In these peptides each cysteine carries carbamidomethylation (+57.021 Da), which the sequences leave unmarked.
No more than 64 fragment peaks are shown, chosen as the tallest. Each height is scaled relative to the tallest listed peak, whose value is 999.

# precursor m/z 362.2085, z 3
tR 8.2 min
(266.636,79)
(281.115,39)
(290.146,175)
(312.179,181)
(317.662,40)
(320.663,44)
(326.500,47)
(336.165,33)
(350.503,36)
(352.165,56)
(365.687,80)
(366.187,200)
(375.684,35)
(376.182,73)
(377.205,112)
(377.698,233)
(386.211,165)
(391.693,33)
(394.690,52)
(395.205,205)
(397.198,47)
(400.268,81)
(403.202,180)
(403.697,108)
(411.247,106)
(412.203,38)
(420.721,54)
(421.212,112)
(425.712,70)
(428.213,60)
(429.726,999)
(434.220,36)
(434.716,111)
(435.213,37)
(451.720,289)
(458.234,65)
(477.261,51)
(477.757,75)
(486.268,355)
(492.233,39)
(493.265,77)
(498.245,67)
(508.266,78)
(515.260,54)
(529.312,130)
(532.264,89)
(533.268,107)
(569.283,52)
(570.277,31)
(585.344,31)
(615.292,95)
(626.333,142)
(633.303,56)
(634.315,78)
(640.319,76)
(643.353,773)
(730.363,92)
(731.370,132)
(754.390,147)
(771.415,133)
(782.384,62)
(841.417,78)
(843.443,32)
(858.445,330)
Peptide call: IISQNERPK
Conf.: secure
Calculated mass: 1083.6037 Da; Error: +0.0 ppm; Bonds covered: 6 of 8; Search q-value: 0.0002; Protein match: Phosphate acyltransferase (plsX, A0A4Y6CLB4); Residues: 181-189; Taxon: Myxococcus xanthus; Order taken from the database: R7-K9
Labelled peaks:
- 429.726: y7++
- 643.353: y5+
- 486.268: y8++
- 858.445: y7+
- 377.698: y6-NH3++
- 386.211: y6++
- 754.390: y6-NH3+
- 626.333: y5-NH3+
- 771.415: y6+
- 529.312: y4+
- 377.205: y6-H2O++
- 421.212: y7-NH3++
- 400.268: y3+
- 841.417: y7-NH3+
- 477.757: y8-NH3++
- 420.721: y7-H2O++
- 477.261: y8-H2O++
Further peaks fit a co-eluting peptide: DVHPTHYGR/3 at m/z 361.18, with b3+ 352.165, y3+ 395.205, y4+ 532.264, y6+ 730.363

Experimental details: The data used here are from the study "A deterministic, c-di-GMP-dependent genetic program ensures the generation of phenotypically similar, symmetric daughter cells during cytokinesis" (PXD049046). The sample derives from Myxococcus xanthus. Recorded for this sample: material: cells; treatment: biotin 100 µM and cephalexin 35 µg/ml; time: 4 h; medium: 1% CTT liquid medium; extract: streptavidin enrichment of biotinylated proteins, on-bead tryptic digest. Protease for the digest: trypsin. Data were collected with HCD fragmentation on Orbitrap Exploris 480.